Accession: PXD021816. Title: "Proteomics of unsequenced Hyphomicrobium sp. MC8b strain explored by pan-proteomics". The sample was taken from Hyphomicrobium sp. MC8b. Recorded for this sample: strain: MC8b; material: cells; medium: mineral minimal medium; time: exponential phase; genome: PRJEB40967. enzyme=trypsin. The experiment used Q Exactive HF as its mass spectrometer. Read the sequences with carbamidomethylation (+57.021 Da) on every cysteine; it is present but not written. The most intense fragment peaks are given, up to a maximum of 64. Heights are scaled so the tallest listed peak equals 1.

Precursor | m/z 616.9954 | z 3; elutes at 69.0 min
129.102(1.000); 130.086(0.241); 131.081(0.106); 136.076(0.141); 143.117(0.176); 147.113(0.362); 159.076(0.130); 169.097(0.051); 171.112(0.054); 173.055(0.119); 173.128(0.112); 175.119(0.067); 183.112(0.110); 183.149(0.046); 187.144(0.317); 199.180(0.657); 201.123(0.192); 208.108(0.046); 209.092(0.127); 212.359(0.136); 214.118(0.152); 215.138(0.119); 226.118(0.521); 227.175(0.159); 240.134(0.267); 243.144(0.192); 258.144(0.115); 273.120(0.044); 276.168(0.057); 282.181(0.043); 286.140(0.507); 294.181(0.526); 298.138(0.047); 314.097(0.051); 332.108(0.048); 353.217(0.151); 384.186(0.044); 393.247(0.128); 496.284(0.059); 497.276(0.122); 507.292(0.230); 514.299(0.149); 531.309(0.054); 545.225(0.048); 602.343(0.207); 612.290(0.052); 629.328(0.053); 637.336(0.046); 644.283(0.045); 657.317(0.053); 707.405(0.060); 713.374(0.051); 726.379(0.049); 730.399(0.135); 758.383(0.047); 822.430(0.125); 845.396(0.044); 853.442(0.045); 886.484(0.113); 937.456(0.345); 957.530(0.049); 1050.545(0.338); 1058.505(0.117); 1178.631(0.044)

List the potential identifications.
GDLISANKLDDTVNVFK [confident]

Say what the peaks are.
129.102  y1-H2O
130.086  y1-NH3
147.113  y1
173.055  b2
258.144  a3
273.120  internal SAN
276.168  y2-H2O
286.140  b3
294.181  y2
314.097  internal DDT-H2O
332.108  internal DDT
393.247  y3
507.292  y4
707.405  y6
822.430  y7
937.456  y8
1050.545  y9
1178.631  y10

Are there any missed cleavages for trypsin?
1 skipped, after K8.

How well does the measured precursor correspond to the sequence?
Calc. m/z 616.9949, error +0.8 ppm.

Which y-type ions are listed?
y1, y2, y3, y4, y6, y7, y8, y9 and y10.